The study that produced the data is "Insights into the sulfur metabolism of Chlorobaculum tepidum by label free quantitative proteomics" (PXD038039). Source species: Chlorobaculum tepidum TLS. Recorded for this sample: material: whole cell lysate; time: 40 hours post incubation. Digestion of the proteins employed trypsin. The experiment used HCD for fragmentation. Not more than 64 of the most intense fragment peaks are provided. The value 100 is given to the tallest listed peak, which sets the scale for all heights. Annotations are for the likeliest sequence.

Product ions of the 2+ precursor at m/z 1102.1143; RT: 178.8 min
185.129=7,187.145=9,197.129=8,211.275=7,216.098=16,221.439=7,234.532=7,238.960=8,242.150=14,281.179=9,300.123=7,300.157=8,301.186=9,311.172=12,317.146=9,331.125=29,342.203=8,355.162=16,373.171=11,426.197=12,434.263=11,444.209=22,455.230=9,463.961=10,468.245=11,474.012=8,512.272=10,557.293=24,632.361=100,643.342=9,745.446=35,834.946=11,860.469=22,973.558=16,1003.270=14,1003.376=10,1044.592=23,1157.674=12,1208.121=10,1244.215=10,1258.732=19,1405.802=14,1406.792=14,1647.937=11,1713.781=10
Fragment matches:
AL internal: 185.129
SGA internal: 216.098
LQ internal: 242.150
ALD internal: 300.157
DSGA internal: 331.125
b3+: 342.203
LDSG internal: 373.171
y4+: 434.263
b5-H2O+: 468.245
b6+: 557.293
y6+: 632.361
y7+: 745.446
y8+: 860.469
y9+: 973.558
y10+: 1044.592
y11+: 1157.674
y12+: 1258.732
y13+: 1405.802
Candidates, best first: {"LLDSGALQFTIALDIPTSSIK": "99%"}
Mods: none | Elemental formula: C100H167N23O32 | Theoretical neutral mass: 2202.2148 Da | Mass error: -0.3 ppm | Bond coverage: 11 of 20 | From protein: N-acetylmuramoyl-L-alanine amidase (amiB, Q8KGB4) | Protein's organism: Chlorobaculum tepidum | Residues whose order the peaks leave open: L1-D3, S4-A6, L7-Q8, P16-T17, S18-K21